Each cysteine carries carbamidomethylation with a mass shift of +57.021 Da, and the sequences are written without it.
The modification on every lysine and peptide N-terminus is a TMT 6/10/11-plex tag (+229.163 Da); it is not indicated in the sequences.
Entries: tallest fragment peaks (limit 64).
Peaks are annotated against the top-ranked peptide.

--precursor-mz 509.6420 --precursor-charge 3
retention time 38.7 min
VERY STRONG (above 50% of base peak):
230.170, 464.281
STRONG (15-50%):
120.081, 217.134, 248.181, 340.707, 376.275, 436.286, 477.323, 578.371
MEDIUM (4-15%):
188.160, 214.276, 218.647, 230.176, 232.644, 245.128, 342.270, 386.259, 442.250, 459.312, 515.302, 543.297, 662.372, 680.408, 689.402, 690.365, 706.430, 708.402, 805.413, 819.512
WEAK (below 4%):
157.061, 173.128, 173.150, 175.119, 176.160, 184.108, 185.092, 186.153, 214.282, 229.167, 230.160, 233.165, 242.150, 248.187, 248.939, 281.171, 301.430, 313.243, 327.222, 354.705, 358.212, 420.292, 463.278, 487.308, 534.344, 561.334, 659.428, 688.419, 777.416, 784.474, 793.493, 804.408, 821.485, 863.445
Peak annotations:
376.275 y1
477.323 y2
578.371 y3
706.430 y4
819.512 y5
327.222 b1
464.281 b2
232.644 b2++
561.334 b3
281.171 b3++
708.402 b4
354.705 b4++
821.485 b5
459.312 y2-H2O
230.160 y2-H2O++
688.419 y4-H2O
689.402 y4-NH3
436.286 a2
680.408 a4
793.493 a5
217.134 internal-PF-CO
242.150 internal-LQ
245.128 internal-PF
358.212 internal-PFL
120.081 imm F
230.170 cleaved tag
Suggested sequence: PHPFLQTTK
Estimated probability: 0.99
Modifications: only the fixed ones
Calculated monoisotopic mass: 1525.9022 Da
Precursor error: +1.3 ppm
Matched intensity: 70%
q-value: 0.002
Protein's organism: Mus musculus
Observed mass: 1525.904 Da
Stretches of unproven order: none

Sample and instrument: Source organism: Mus musculus. Insoluble proteome of hippocampus from 12-month-old wild-type and N40K transgenic mice (splicing-related Alzheimer's disease model) was profiled to find protein changes in insoluble fractions. Samples were TMT-multiplexed and fractionated by basic pH reverse-phase chromatography before LC-MS/MS. The sample: run type: fraction series; material: hippocampus; time: 12 months of age; extract: RIPA-insoluble fraction (8 M urea, 2% SDS); tmt mix: wild type and N40K transgenic; fraction: 28. Proteolytic enzyme: trypsin. MS2 spectra: HCD, acquired on Q Exactive HF.